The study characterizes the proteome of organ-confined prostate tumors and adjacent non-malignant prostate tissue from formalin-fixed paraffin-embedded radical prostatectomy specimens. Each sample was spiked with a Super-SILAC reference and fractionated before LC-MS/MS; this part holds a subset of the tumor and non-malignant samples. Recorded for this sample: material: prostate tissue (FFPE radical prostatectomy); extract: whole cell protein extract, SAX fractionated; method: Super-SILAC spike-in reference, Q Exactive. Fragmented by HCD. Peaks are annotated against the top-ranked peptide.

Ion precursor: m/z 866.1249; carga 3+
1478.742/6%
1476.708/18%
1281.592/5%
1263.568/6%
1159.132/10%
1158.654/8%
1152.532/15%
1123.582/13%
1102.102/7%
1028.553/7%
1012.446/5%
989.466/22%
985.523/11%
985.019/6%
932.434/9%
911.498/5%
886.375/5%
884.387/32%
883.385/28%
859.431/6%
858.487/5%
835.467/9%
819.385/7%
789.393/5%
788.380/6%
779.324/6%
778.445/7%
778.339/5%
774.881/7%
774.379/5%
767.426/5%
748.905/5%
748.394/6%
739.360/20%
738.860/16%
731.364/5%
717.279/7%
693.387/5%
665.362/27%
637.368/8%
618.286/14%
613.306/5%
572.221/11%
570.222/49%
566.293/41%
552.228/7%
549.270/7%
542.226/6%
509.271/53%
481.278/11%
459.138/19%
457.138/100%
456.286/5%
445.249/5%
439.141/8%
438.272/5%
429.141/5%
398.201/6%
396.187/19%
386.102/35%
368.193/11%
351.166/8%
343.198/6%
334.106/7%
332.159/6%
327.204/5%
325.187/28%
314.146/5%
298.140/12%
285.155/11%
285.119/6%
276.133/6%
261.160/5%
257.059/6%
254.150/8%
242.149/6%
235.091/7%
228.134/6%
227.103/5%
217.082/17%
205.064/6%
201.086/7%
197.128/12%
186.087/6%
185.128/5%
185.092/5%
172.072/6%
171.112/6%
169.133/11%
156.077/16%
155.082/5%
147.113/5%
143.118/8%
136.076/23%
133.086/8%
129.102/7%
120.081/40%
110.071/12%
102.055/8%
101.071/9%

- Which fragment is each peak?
    156.08 y1 +H
  285.12 y2 +E
  398.20 y3 +L
  618.29 y5 +GY
  731.36 y6 +L
  989.47 y10
  1152.53 y11 +Y
  1476.71 y14 +PVQ
  738.86 y14(2+)
  774.38 y15(2+) +A
  396.19 b4
  509.27 b5 +L
  566.29 b6 +G
  665.36 b7 +V
  778.45 b8 +L
  835.47 b9 +G
  1263.57 y12-17
  549.27 b6-17
  197.13 a2
  254.15 a3
  368.19 a4
  481.28 a5
  637.37 a7
  228.13 internal-GLG
  285.16 internal-LGN
  325.19 internal-PVQ
  327.20 internal-GVLG
  343.20 internal-GITA
  101.07 imm. Q
  102.06 imm. E
  110.07 imm. H
  136.08 imm. Y
  739.36 y14(2+) isotope
  774.88 y15(2+) isotope

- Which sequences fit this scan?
  [Gln->pyro-Glu]-QLGNLGVLGITAPVQYGGSGLGYLEH - 99%

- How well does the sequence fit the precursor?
  With a calculated m/z of 866.1184, the error comes to +7.5 ppm.

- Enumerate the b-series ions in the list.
  b4, b5, b6, b7, b8 and b9.